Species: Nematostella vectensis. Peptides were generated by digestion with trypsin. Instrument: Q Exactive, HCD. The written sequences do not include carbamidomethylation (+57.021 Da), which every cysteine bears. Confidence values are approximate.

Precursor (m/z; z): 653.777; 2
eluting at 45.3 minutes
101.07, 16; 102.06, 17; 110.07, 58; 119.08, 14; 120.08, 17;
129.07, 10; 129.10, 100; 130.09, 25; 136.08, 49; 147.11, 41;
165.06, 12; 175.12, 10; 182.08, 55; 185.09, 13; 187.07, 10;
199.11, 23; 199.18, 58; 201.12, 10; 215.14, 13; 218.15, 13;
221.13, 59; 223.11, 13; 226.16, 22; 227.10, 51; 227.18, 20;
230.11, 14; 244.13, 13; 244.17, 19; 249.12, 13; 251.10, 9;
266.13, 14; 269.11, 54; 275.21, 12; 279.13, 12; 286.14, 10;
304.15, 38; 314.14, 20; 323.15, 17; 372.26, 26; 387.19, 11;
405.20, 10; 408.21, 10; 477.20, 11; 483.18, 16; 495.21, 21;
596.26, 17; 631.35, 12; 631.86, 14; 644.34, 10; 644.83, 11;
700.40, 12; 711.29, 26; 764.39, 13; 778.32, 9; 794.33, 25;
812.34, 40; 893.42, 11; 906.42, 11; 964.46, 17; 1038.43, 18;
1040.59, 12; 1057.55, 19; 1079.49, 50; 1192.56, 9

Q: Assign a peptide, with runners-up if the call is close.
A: NAHCIDTPESY
Confidence: 99%

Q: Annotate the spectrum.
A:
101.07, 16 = unknown; 102.06, 17 = E immonium; 110.07, 58 = H immonium; 119.08, 14 = unknown; 120.08, 17 = unknown;
129.07, 10 = unknown; 129.10, 100 = unknown; 130.09, 25 = unknown; 136.08, 49 = Y immonium; 147.11, 41 = unknown;
165.06, 12 = unknown; 175.12, 10 = unknown; 182.08, 55 = y1; 185.09, 13 = unknown; 187.07, 10 = unknown;
199.11, 23 = unknown; 199.18, 58 = unknown; 201.12, 10 = unknown; 215.14, 13 = unknown; 218.15, 13 = unknown;
221.13, 59 = unknown; 223.11, 13 = unknown; 226.16, 22 = unknown; 227.10, 51 = unknown; 227.18, 20 = unknown;
230.11, 14 = unknown; 244.13, 13 = unknown; 244.17, 19 = unknown; 249.12, 13 = unknown; 251.10, 9 = y2-H2O;
266.13, 14 = unknown; 269.11, 54 = y2; 275.21, 12 = unknown; 279.13, 12 = unknown; 286.14, 10 = unknown;
304.15, 38 = unknown; 314.14, 20 = internal DTP; 323.15, 17 = b3; 372.26, 26 = unknown; 387.19, 11 = unknown;
405.20, 10 = unknown; 408.21, 10 = unknown; 477.20, 11 = y4-H2O; 483.18, 16 = b4; 495.21, 21 = y4;
596.26, 17 = b5; 631.35, 12 = unknown; 631.86, 14 = unknown; 644.34, 10 = unknown; 644.83, 11 = unknown;
700.40, 12 = unknown; 711.29, 26 = b6; 764.39, 13 = unknown; 778.32, 9 = unknown; 794.33, 25 = b7-H2O;
812.34, 40 = b7; 893.42, 11 = unknown; 906.42, 11 = unknown; 964.46, 17 = unknown; 1038.43, 18 = b9;
1040.59, 12 = unknown; 1057.55, 19 = unknown; 1079.49, 50 = unknown; 1192.56, 9 = unknown

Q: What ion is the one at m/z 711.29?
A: m/z 711.29 = b6; the first 6 residues (NAHCID), charge 1+.